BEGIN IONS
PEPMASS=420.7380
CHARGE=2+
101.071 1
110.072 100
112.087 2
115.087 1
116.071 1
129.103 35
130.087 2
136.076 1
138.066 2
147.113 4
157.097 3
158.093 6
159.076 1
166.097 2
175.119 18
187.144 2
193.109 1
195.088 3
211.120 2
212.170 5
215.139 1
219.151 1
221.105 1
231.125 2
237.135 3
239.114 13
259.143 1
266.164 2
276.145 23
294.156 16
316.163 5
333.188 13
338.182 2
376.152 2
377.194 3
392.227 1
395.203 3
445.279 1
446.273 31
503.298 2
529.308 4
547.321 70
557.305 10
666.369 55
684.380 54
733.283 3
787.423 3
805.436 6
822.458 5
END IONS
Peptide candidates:
1) GVHTLGTR, high, 99%
Mods: none
Elemental formula: C35H61N13O11
Calculated mass: 839.4613 Da
Explained intensity: 78%
Bonds covered: 6 of 7
From protein: Cysteine desulfurase SufS (sufS, O32164)
Species: Bacillus subtilis
Precursor neutral mass: 839.461 Da
Residues the ladder does not order: G6-T7
Fragment annotation: imm H = 110.072, y5+ = 547.321, y6+ = 684.380, a2+ = 129.103, y4+ = 446.273, b3-H2O+ = 276.145, y1+ = 175.119, b3+ = 294.156, HT internal = 239.114, y3+ = 333.188, y1-NH3+ = 158.093, y3-NH3+ = 316.163, y5-H2O+ = 529.308, b2+ = 157.097, VH internal = 237.135, b4+ = 395.203, b4-H2O+ = 377.194, imm R-NH3 = 112.087, HT-CO internal = 211.120, a3+ = 266.164, TL-CO internal = 187.144, VHT internal = 338.182, GT internal = 159.076, HT-H2O internal = 221.105, y2-NH3+ = 259.143, TL internal = 215.139, y7++ = 392.227

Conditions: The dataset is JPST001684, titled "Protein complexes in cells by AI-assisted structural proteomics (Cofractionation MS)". Sample species: Bacillus subtilis subsp. subtilis str. 168. Experimental condition: strain: 168. Enzyme used for proteolysis: trypsin. Data acquired on Q Exactive.